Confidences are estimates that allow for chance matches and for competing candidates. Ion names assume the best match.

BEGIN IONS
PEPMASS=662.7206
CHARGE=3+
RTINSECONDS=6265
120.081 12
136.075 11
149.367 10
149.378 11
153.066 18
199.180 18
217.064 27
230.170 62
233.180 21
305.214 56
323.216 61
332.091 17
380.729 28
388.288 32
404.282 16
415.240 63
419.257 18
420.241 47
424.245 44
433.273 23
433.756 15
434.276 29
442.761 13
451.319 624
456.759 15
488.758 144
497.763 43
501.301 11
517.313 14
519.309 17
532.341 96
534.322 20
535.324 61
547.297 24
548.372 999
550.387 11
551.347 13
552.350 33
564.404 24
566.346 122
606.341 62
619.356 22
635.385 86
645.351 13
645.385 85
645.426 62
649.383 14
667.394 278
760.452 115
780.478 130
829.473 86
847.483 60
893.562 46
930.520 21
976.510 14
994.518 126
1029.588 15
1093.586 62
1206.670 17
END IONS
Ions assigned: {"451.32": "y1", "566.35": "y2", "667.39": "y3", "780.48": "y4", "893.56": "y5", "419.26": "b1", "532.34": "b2", "645.43": "b3", "760.45": "b4", "847.48": "b5", "994.52": "b6", "1093.59": "b7", "1206.67": "b8", "649.38": "y3-H2O", "829.47": "b5-H2O", "930.52": "b6-CH4SO", "976.51": "b6-H2O", "1029.59": "b7-CH4SO", "305.21": "cleaved tag"}
Peptide: [TMTpro]-NLLDSM[Oxidation]VLITDK[TMTpro]
Match confidence: very high, 99%
PTMs: a TMTpro tag on the N-terminus, oxidation on M6 and a TMTpro tag on K12
Elemental formula: C75[13C]14H154N16[15N]4O27S
Calculated mass: 1985.1364 Da
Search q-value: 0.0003
Source protein: Glypican-1 (GPC1, P35052)
Precursor neutral mass: 1985.140 Da
Stretches of unproven order: none

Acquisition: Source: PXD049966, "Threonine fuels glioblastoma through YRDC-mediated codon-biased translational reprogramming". The material is from Homo sapiens. Proteolysis: trypsin. The peptide ions were fragmented by HCD; the mass spectrometer was Orbitrap Fusion Lumos.